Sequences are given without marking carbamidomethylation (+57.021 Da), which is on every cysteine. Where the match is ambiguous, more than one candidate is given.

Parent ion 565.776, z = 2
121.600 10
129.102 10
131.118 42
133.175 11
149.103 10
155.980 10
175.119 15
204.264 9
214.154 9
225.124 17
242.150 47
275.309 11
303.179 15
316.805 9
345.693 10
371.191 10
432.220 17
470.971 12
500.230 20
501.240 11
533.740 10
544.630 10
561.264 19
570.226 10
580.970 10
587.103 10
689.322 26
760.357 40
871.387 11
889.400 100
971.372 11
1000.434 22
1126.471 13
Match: LQEAQEEQR
Assignment confidence: secure, 99%
Modifications: none
Calculated mass: 1129.5364 Da
Share of listed intensity explained: 62%
Backbone bonds with an ion: 7 of 8
Source protein: peptidylprolyl isomerase (EHI_178850, C4LUU9)
Taxon: Entamoeba histolytica
Peaks accounted for: [(889.400, "y7"), (242.150, "b2"), (760.357, "y6"), (689.322, "y5"), (1000.434, "y8-NH3"), (500.230, "y8-H2O++"), (561.264, "y4"), (432.220, "y3"), (225.124, "b2-NH3"), (303.179, "y2"), (175.119, "y1"), (871.387, "y7-H2O"), (371.191, "b3"), (214.154, "a2")]

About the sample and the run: Biological source: Entamoeba histolytica HM-1:IMSS. Sample conditions: strain: HM-1:IMSS; material: trophozoites; genotype: HA-EhRacM overexpression; treatment: DSP crosslinking; medium: BIS medium; extract: anti-HA co-immunoprecipitation eluate. Enzyme: trypsin. Acquisition was done on Orbitrap Fusion Lumos.